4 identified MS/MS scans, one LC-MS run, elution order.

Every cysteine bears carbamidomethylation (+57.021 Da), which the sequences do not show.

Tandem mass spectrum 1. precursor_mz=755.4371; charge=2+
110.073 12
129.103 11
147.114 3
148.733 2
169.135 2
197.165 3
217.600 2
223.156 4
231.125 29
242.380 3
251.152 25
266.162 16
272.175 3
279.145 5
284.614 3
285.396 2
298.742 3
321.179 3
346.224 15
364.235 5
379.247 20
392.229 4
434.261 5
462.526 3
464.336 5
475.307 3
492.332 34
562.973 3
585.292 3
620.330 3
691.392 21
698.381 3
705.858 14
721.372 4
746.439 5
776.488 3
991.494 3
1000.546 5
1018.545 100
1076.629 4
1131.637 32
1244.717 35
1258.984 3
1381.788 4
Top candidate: KHLLPVTTADLSSK
Match probability: 99%
Modified residues: none
Intensity explained: 76%
Bond coverage: 9 of 13
Order not shown by the fragments: P5-T7, A9-D10
Marked peaks: 147.114 = y1 +K | 321.179 = y3 +SS | 434.261 = y4 +L | 620.330 = y6 +AD | 721.372 = y7 +T | 1018.545 = y10 +PVT | 1131.637 = y11 +L | 1244.717 = y12 +L | 1381.788 = y13 +H | 691.392 = y13²⁺ | 266.162 = b2 +KH | 379.247 = b3 +L | 492.332 = b4 +L | 129.103 = y1-H2O | 1000.546 = y10-H2O | 475.307 = b4-NH3 | 464.336 = a4 | 746.439 = p-H2O²⁺ | 223.156 = internal HL-CO | 251.152 = internal HL | 364.235 = internal HLL | 585.292 = internal PVTTAD | 110.073 = imm. H

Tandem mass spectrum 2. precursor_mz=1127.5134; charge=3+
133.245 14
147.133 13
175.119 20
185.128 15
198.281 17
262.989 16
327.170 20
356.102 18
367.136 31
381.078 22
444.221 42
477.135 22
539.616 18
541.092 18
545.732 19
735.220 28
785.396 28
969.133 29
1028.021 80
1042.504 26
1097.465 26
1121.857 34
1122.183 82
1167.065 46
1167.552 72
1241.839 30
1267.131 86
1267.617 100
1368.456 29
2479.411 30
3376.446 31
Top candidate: DDMDEEISIYDGRWEIEELKENQVPGDR
Match probability: 90%
Modified residues: none
Intensity explained: 55%
Bond coverage: 8 of 27
Order not shown by the fragments: D1-D4, S8-I9, Y10-D11, G12-E21, N22-V24, P25-D27
Marked peaks: 175.119 = y1 +R | 444.221 = y4 +PGD | 785.396 = y7 +NQV | 1028.021 = y17²⁺ | 1167.065 = y19²⁺ +YD | 1267.131 = y21²⁺ +SI | 477.135 = b4 | 735.220 = b6 +EE | 327.170 = y6-H2O²⁺ | 1267.617 = y11-NH3 | 1121.857 = p-NH3³⁺ | 1122.183 = p-NH3³⁺ iso1

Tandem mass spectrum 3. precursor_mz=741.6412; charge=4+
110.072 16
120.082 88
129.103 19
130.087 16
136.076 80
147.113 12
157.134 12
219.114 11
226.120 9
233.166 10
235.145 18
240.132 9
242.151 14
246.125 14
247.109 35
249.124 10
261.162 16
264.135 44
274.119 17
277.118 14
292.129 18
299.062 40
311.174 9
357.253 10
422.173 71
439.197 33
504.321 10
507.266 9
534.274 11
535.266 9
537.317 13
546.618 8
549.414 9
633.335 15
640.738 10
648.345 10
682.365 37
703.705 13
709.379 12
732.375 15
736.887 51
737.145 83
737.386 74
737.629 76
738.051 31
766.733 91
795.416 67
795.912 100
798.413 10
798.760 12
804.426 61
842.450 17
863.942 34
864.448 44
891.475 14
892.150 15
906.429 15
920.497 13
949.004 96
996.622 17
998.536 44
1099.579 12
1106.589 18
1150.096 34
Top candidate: QYFLLSSQVGLHPEYREDLEALQVK via the M+1 peak
Match probability: 90%
Modified residues: none
Intensity explained: 65%
Bond coverage: 12 of 24
Order not shown by the fragments: S6-Q8, P13-E14, Y15-V24
Marked peaks: 147.113 = y1 +K | 682.365 = y11²⁺ | 795.416 = y13²⁺ +PE | 863.942 = y14²⁺ +H | 920.497 = y15²⁺ +L | 949.004 = y16²⁺ +G | 998.536 = y17²⁺ +V | 766.733 = y20³⁺ +SSQ | 804.426 = y21³⁺ +L | 709.379 = y24⁴⁺ +YFL | 292.129 = b2 +QY | 439.197 = b3 +F | 129.103 = y1-H2O | 130.087 = y1-NH3 | 274.119 = b2-H2O | 422.173 = b3-NH3 | 534.274 = b4-H2O | 648.345 = b5-NH3 | 264.135 = a2 | 736.887 = p-H2O⁴⁺ | 737.145 = p-NH3⁴⁺ | 233.166 = internal FL-CO | 242.151 = internal LQ | 261.162 = internal FL | 110.072 = imm. H | 120.082 = imm. F | 136.076 = imm. Y | 795.912 = y13²⁺ iso1 | 864.448 = y14²⁺ iso1

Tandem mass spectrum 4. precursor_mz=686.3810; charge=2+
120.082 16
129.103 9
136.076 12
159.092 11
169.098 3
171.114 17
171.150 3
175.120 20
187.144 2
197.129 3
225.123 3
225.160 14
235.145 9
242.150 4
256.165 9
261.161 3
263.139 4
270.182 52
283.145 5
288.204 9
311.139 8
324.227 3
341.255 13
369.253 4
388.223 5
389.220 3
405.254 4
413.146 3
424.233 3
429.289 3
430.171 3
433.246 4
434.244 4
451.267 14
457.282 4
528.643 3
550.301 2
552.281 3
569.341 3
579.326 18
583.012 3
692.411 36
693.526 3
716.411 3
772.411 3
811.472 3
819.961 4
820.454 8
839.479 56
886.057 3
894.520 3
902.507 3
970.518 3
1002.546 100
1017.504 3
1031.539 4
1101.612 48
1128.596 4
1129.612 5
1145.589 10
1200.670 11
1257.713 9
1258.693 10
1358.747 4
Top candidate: LGVVYFLQYIR via the M+1 peak
Match probability: 90%
Modified residues: none
Intensity explained: 73%
Bond coverage: 10 of 10
Order not shown by the fragments: none
Marked peaks: 175.120 = y1 +R | 288.204 = y2 +I | 451.267 = y3 +Y | 579.326 = y4 +Q | 692.411 = y5 +L | 839.479 = y6 +F | 1002.546 = y7 +Y | 1101.612 = y8 +V | 1257.713 = y10 +GV | 171.114 = b2 +LG | 270.182 = b3 +V | 369.253 = b4 +V | 434.244 = y3-NH3 | 341.255 = a4 | 235.145 = internal VY-CO | 242.150 = internal LQ | 256.165 = internal GVV | 261.161 = internal FL | 263.139 = internal VY | 283.145 = internal YF-CO | 311.139 = internal YF | 389.220 = internal FLQ | 552.281 = internal YFLQ | 120.082 = imm. F | 136.076 = imm. Y

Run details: The sample was prepared from Homo sapiens. The peptides result from digestion with trypsin. Method used for fragmentation: HCD.